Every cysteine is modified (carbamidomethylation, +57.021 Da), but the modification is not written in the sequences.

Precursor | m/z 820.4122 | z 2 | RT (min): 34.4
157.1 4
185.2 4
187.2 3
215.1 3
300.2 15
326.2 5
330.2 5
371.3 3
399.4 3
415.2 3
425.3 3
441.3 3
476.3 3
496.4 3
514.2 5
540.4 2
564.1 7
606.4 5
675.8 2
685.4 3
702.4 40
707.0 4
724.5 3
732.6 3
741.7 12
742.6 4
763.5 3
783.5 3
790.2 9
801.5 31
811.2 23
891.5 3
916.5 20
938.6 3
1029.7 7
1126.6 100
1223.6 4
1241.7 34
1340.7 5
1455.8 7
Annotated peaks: 476.3 is y4; 702.4 is y6 +PE; 801.5 is y7 +V; 916.5 is y8 +D; 1029.7 is y9 +L; 1126.6 is y10 +P; 564.1 is y10++; 1241.7 is y11 +D; 1340.7 is y12 +V; 1455.8 is y13 +D; 185.2 is b2 +AL; 300.2 is b3 +D; 399.4 is b4 +V; 514.2 is b5 +D; 724.5 is b7 +PL; 938.6 is b9 +DV; 685.4 is y6-NH3; 783.5 is y7-H2O; 1223.6 is y11-H2O; 496.4 is b5-H2O; 371.3 is a4; 811.2 is precursor-H2O++
Ranked matches:
1. ALDVDPLDVPETAER (near certain, 99%)
Modified residues: none; Elemental formula: C70H114N18O27; Precursor error: -0.1 ppm; Cleavages seen: 9 of 14; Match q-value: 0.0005; Measured neutral mass: 1638.810 Da; Residues the ladder does not order: A1-L2, P10-E11, T12-R15

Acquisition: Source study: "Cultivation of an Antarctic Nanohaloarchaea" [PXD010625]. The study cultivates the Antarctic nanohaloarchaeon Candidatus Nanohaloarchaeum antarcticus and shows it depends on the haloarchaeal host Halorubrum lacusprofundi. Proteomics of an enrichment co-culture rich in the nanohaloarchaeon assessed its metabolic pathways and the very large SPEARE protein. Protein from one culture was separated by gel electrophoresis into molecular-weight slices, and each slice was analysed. The sample: run type: fraction series; organism: Candidatus Nanohaloarchaeum antarcticus with Halorubrum lacusprofundi (enrichment co-culture); material: cells (whole cell protein extract); extract: SDS-PAGE gel slice, in-gel trypsin digest; fraction: gel slice 175-315 kDa. Proteolytic enzyme: trypsin. The spectra were recorded on Orbitrap Fusion Lumos. Low-resolution MS/MS; allow 0.5 m/z on fragment masses.